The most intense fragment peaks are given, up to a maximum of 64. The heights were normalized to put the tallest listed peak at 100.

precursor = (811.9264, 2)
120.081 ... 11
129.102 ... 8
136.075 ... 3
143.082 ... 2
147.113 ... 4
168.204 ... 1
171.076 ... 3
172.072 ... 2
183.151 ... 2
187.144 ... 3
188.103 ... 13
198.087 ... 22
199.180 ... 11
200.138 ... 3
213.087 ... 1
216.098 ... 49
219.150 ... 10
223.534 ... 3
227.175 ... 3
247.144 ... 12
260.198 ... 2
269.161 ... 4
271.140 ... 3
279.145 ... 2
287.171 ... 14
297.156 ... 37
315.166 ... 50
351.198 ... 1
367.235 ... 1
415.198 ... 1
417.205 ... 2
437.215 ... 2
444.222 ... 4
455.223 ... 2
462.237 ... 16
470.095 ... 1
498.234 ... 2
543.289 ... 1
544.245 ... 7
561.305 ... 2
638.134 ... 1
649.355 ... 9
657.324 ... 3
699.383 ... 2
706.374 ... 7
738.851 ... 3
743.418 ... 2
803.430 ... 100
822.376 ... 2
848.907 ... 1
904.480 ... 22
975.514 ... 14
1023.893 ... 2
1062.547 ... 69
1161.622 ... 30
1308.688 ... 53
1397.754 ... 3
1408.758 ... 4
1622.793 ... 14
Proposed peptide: NTVFVSATPGPYELK [0.99]
Modified residues: none
Monoisotopic mass: 1621.8352 Da
Share of listed intensity explained: 87%
Bond coverage: 11 of 14
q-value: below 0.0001
Neutral mass: 1621.838 Da
Residues whose order the peaks leave open: N1-T2, P11-E13
Annotation: 803.43 y7; 1062.55 y10; 1308.69 y12; 315.17 b3; 216.10 b2; 297.16 b3-H2O; 1161.62 y11; 904.48 y8; 198.09 b2-H2O; 462.24 b4; 287.17 a3; 975.51 y9; 188.10 a2; 247.14 int VF; 120.08 imm(F); 219.15 int VF-CO; 649.36 y5; 129.10 y1-H2O; 544.25 int PGPYE; 706.37 y6; 147.11 y1; 444.22 b4-H2O; 657.32 int PGPYEL; 136.08 imm(Y); 561.31 b5; 260.20 y2; 415.20 int PGPY; 543.29 b5-H2O

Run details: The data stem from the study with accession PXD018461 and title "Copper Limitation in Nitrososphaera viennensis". This one is from Nitrososphaera viennensis EN76. Recorded for this sample: strain: EN76; material: cells; treatment: copper limitation (TETA chelator); time: 13 days; extract: TRIzol protein extract. Enzyme used for proteolysis: trypsin. The data come from Q Exactive Plus. The software merged each recognised isotope cluster into one peak at charge 1.